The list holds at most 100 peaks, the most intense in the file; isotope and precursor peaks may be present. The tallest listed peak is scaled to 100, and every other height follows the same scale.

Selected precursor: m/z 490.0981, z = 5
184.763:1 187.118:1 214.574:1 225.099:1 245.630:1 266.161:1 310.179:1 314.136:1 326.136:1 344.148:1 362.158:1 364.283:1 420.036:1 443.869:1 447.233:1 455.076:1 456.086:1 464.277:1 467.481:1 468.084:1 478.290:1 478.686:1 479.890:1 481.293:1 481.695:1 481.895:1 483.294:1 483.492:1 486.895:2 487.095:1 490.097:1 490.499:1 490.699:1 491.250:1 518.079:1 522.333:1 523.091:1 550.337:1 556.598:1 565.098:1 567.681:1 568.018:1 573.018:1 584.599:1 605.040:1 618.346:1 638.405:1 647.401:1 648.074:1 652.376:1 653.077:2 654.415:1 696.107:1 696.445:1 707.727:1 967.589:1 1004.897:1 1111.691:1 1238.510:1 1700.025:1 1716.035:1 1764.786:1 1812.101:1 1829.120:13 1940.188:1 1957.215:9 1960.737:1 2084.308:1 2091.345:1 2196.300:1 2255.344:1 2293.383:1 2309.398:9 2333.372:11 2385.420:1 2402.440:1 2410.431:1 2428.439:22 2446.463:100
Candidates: {"HSHKKKKIRTSPTFRRPKTL": "60%", "none of these": "40%"}
Marked peaks: 225.099 = b2, 245.630 = b4++, 344.148 = b3-H2O, 362.158 = b3, 490.097 = prec^5, 567.681 = y14+++, 618.346 = b5, 652.376 = y11++, 653.077 = y16+++, 1111.691 = y18++, 1812.101 = y15-NH3, 1829.120 = y15, 1940.188 = y16-NH3, 1957.215 = y16, 2196.300 = b18-H2O, 2309.398 = y19, 2446.463 = prec

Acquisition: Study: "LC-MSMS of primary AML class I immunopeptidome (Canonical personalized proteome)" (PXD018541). Sampled organism(s): Homo sapiens. The samples were not digested with a protease. Mass spectrometer: Q Exactive HF.